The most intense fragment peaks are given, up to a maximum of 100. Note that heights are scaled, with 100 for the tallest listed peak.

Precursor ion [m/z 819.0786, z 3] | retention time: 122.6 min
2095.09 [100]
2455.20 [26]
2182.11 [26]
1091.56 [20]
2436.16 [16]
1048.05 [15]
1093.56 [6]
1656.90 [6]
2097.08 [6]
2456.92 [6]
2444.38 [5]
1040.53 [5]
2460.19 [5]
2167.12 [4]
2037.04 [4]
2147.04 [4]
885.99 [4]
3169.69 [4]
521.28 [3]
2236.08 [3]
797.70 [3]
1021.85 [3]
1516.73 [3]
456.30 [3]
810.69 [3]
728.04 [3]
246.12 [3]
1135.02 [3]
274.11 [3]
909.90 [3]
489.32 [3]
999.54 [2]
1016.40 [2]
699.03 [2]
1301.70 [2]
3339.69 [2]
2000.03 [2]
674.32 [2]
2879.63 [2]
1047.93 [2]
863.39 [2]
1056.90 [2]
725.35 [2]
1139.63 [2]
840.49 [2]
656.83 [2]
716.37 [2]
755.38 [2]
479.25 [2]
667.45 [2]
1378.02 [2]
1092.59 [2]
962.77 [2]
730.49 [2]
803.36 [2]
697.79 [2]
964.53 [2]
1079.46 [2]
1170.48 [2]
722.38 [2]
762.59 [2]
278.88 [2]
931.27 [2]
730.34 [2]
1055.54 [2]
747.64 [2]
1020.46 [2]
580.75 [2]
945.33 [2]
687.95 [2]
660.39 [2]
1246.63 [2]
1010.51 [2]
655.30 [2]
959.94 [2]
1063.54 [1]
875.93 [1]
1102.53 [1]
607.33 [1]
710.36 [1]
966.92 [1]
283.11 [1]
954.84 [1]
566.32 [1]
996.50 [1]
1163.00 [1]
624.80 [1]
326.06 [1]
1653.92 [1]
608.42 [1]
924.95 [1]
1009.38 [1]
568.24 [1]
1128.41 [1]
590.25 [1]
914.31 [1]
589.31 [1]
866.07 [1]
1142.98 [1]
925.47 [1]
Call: SWSPGGNIIAFWVPEDKDIPAR 30%
Observed mass: 2454.214 Da
Fragment annotation: 456.30 (y4); 1040.53 (y9); 1656.90 (y14); 999.54 (y18++); 2095.09 (y19 +P); 1048.05 (y19++); 699.03 (y19+++); 2182.11 (y20 +S); 1091.56 (y20++); 728.04 (y20+++); 925.47 (y8-H2O); 246.12 (a2)

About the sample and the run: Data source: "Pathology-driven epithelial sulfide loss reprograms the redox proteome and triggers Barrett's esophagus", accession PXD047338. In terms of species, the sample is from Homo sapiens. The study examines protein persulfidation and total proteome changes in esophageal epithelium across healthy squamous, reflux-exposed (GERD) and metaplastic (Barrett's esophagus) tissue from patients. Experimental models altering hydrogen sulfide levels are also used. Conditions of this sample: material: esophageal biopsy. The protein sample was treated with trypsin for digestion. Tandem mass spectra were obtained on timsTOF Pro 2.